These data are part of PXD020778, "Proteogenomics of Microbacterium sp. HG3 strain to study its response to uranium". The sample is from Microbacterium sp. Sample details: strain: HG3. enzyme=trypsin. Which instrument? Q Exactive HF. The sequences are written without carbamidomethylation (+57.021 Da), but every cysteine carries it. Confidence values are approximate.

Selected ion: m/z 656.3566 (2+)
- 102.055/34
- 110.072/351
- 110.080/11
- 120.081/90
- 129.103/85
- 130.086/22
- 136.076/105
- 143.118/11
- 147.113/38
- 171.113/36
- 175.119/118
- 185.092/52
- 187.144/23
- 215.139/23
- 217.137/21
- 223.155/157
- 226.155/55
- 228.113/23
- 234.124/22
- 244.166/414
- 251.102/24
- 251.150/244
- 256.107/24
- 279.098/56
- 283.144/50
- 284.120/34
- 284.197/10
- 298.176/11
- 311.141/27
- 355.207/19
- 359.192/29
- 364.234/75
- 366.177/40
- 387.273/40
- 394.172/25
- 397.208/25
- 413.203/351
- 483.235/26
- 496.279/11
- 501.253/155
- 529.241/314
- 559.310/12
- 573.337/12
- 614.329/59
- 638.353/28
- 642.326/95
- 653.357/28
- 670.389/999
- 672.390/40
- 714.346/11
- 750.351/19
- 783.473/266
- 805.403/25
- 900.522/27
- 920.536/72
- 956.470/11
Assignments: 175.119 y1+, 387.273 y3+, 573.337 y5+, 670.389 y6+, 783.473 y7+, 920.536 y8+, 279.098 b2+, 529.241 b4+, 642.326 b5+, 653.357 y6-NH3+, 251.102 a2+, 614.329 a5+, 223.155 LH-CO internal, 251.150 LH internal, 364.234 LHI internal, 366.177 DLH internal, 397.208 IPGE internal, 496.279 PGELV internal, 102.055 immonium E, 110.072 immonium H, 136.076 immonium Y
Peptide call: YDLHIPGELVR
Match confidence: near certain, 99%
Alternatives: n/a
Formula: C60H94N16O17 | Cleavages seen: 7 of 10 | Protein match: 3,4-dihydroxyphenylacetate 2,3-dioxygenase (hpaD, A0ACD4B909) | Precursor neutral mass: 1310.699 Da | Order not shown by the fragments: Y1-D2, G7-E8, L9-V10